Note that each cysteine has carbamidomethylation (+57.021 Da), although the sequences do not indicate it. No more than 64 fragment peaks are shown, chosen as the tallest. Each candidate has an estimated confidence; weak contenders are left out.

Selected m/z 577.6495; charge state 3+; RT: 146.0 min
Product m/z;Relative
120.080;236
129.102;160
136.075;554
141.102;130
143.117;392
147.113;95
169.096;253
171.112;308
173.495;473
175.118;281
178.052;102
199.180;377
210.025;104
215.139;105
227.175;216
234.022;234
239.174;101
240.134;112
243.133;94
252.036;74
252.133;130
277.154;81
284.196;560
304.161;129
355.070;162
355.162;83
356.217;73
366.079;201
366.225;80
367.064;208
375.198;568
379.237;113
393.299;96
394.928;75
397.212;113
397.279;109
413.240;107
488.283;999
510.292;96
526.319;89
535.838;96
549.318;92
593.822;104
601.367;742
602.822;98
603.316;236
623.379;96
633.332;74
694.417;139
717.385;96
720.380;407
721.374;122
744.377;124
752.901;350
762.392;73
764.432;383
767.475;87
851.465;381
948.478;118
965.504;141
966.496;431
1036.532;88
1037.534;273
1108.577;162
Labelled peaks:
m/z 488.283: y4
m/z 601.367: y5
m/z 375.198: y3
m/z 284.196: b3
m/z 136.075: Y immonium
m/z 966.496: y8
m/z 143.117: a2
m/z 764.432: y6
m/z 851.465: y7
m/z 199.180: int. LL-CO
m/z 171.112: b2
m/z 175.118: y1
m/z 1037.534: y9
m/z 169.096: int. PA
m/z 603.316: y11++
m/z 227.175: int. LL
m/z 1108.577: y10
m/z 694.417: b7
m/z 141.102: int. PA-CO
m/z 304.161: y2
m/z 948.478: y8-H2O
m/z 240.134: int. PAA
m/z 397.279: b4
m/z 215.139: int. IE-CO
m/z 623.379: b6
m/z 243.133: int. IE
m/z 526.319: b5
m/z 355.162: int. PAAN[Deamidated]
m/z 277.154: int. YL
m/z 356.217: int. LIE
Candidate peptides:
1) GLLIEPAAN[Deamidated]SYLLAER (confidence 95%)
Modifications: deamidation on N9
Formula: C78H127N19O25
Calculated mass: 1729.9251 Da
Precursor error: +0.9 ppm
Intensity explained: 63%
Cleavages seen: 14 of 15
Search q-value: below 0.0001
From protein: Protein-glutamine gamma-glutamyltransferase 2 (Tgm2, P21981)
Position in protein: 564-579
Taxon: Mus musculus

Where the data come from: The sample was taken from Mus musculus. Enzyme: trypsin. Fragment spectra were generated by HCD and measured on Orbitrap Fusion Lumos.